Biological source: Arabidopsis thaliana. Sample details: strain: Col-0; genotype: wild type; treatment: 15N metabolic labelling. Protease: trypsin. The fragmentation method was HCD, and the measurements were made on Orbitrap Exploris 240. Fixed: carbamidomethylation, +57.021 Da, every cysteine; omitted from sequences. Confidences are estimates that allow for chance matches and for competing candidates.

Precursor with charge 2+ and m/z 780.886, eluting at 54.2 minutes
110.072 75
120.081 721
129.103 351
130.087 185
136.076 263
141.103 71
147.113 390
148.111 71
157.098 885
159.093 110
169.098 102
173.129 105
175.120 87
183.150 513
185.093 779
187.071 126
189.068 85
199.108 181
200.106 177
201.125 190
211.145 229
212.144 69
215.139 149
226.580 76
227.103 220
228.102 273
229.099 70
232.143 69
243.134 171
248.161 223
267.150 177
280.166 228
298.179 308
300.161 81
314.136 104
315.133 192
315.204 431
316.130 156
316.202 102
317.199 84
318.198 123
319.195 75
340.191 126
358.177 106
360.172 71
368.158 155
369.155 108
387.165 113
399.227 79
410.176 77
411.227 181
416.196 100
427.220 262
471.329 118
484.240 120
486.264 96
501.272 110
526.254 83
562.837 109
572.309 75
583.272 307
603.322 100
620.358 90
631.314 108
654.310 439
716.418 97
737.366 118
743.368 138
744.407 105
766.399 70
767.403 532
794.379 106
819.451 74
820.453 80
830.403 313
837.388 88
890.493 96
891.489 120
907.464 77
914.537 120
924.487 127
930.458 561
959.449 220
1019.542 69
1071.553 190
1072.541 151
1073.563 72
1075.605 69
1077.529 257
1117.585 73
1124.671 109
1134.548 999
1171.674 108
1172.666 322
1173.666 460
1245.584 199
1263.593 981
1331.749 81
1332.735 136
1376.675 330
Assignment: SPIEGFYLAGDYTK - very strong
Modifications: none; Calculated monoisotopic mass: 1559.7508 Da; Explained intensity: 57%; Bond coverage: 13 of 13; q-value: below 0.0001; Observed mass: 1559.757 Da; Stretches of unproven order: none
Labelled peaks:
  147.113 y1+
  248.161 y2+
  411.227 y3+
  526.254 y4+
  583.272 y5+
  654.310 y6+
  767.403 y7+
  930.458 y8+
  1077.529 y9+
  1134.548 y10+
  1263.593 y11+
  1376.675 y12+
  737.366 y13++
  185.093 b2+
  298.179 b3+
  427.220 b4+
  484.240 b5+
  631.314 b6+
  794.379 b7+
  907.464 b8+
  129.103 y1-H2O+
  130.087 y1-NH3+
  1245.584 y11-H2O+
  280.166 b3-H2O+
  157.098 a2+
  399.227 a4+
  183.150 PI-CO internal
  187.071 EG internal
  211.145 PI internal
  215.139 IE-CO internal
  243.134 IE internal
  120.081 Imm-F
  136.076 Imm-Y